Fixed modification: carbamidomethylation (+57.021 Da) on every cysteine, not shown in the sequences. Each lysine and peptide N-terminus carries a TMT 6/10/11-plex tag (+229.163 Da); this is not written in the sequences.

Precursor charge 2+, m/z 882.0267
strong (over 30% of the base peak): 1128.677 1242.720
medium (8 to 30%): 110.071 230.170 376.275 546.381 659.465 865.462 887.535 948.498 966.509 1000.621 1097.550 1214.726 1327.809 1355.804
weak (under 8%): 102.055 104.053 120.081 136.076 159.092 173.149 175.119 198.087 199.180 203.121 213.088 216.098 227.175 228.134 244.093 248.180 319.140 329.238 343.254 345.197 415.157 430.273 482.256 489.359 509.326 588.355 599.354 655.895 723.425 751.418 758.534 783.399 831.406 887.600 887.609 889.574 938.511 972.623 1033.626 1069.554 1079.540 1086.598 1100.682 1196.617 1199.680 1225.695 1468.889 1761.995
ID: DKNALQNIILY, probability 98%
Mass error: -0.4 ppm; Matched intensity: 55%; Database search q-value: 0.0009; Source protein: Periostin (POSTN, Q15063); Species: Homo sapiens; Specificity: one end was not made by the enzyme
Identified fragments: 1242.720: b7, 1128.677: b6, 1355.804: b8, 230.170: tag ion, 1327.809: a8, 1000.621: b5, 1214.726: a7, 887.535: b4, 136.076: imm Y, 1225.695: b7-NH3, 1100.682: a6, 1468.889: b9, 972.623: a5, 345.197: b1, 199.180: internal-II-CO, 227.175: internal-II, 228.134: internal-NI

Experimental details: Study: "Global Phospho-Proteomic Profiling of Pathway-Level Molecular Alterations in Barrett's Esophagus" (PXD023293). The sample derives from Homo sapiens. Sample conditions: material: esophageal biopsy; multiplexed: Barrett's esophagus, paired adjacent normal and non-Barrett's control biopsies. Digested with trypsin. Tandem mass spectra were obtained on Q Exactive HF-X. Fragments with a clear isotope pattern were recalculated as singly charged ions.